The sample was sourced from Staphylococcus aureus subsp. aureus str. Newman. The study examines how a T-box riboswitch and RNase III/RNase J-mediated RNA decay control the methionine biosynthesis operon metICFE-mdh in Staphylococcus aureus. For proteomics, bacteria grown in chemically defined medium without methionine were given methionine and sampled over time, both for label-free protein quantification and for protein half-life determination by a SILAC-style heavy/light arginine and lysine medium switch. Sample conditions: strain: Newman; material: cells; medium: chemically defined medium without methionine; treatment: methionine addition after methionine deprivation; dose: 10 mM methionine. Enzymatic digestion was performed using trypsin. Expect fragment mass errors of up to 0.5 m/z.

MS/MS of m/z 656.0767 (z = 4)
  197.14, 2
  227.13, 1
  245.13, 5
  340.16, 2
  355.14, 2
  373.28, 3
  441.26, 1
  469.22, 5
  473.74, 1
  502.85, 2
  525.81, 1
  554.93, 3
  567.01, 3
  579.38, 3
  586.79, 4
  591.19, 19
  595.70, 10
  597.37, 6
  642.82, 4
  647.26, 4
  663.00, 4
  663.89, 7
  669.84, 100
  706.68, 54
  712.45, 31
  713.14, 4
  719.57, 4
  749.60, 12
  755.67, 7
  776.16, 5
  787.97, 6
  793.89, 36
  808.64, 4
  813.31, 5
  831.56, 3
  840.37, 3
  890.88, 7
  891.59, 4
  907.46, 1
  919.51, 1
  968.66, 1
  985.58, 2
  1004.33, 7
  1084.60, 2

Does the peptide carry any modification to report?
Yes, the peptide is modified: a heavy SILAC label on K18 and a heavy SILAC label on R22.

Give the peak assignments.
808.64 y(7), 663.00 y(11)++, 719.57 y(12)++ +L, 776.16 y(13)++ +L, 840.37 y(14)++ +E, 890.88 y(15)++ +T, 1004.33 y(17)++ +PE, 669.84 y(17)+++, 793.89 y(20)+++ +DEQ, 706.68 y(18)-H2O+++, 749.60 y(19)-H2O+++, 340.16 b(3)-H2O, 469.22 b(4)-H2O, 597.37 b(5)-H2O, 712.45 b(6) or y(18)+++

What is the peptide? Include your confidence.
EIDEQPETELLSEYHSFK[+8.0142]PVGR[+10.0083]
Estimated confidence: 99%

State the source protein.
DNA-directed RNA polymerase subunit omega (rpoZ, P66725), residues 29 to 50.

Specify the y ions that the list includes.
y7, y11, y12, y13, y14, y15, y17 and y20.